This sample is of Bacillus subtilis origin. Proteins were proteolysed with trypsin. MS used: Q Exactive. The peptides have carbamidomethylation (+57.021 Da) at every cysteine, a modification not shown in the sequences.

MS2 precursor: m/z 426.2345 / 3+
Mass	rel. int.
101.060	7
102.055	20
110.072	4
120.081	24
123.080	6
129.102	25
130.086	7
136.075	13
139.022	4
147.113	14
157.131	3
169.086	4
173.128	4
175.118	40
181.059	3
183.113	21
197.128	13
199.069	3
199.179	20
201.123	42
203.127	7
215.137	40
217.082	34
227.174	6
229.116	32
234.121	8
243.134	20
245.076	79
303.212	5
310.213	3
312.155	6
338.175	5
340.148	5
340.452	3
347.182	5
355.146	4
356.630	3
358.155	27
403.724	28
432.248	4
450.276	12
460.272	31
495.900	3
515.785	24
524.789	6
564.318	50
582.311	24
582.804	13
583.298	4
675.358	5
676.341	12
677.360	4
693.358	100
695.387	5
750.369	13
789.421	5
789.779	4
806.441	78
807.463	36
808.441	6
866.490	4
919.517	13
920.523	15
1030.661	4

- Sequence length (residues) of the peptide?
  The peptide is 10 residues long.

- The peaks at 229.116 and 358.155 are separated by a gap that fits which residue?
  The interval measures 129.039 and matches glutamate (E), residue mass 129.043.

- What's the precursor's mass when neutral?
  1275.682 Da = 3 × (m/z − 1.00728).

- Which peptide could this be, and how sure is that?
  LDELLENFKR (prob. 99%)

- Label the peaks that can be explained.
  102.055 is imm E; 120.081 is imm F; 175.118 is y(1); 199.179 is internal LL-CO; 201.123 is a(2); 217.082 is internal DE-CO; 227.174 is internal LL; 229.116 is b(2); 245.076 is internal DE; 303.212 is y(2); 338.175 is y(5)-H2O^2; 340.148 is b(3)-H2O; 347.182 is y(5)^2; 358.155 is b(3); 403.724 is y(6)^2; 450.276 is y(3); 460.272 is y(7)^2; 515.785 is y(8)-H2O^2; 524.789 is y(8)^2; 564.318 is y(4); 582.311 is y(9)^2; 675.358 is y(5)-H2O; 676.341 is y(5)-NH3; 693.358 is y(5); 789.421 is y(6)-NH3; 806.441 is y(6); 919.517 is y(7)

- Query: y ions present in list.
  y1, y2, y3, y4, y5, y6, y7, y8 and y9.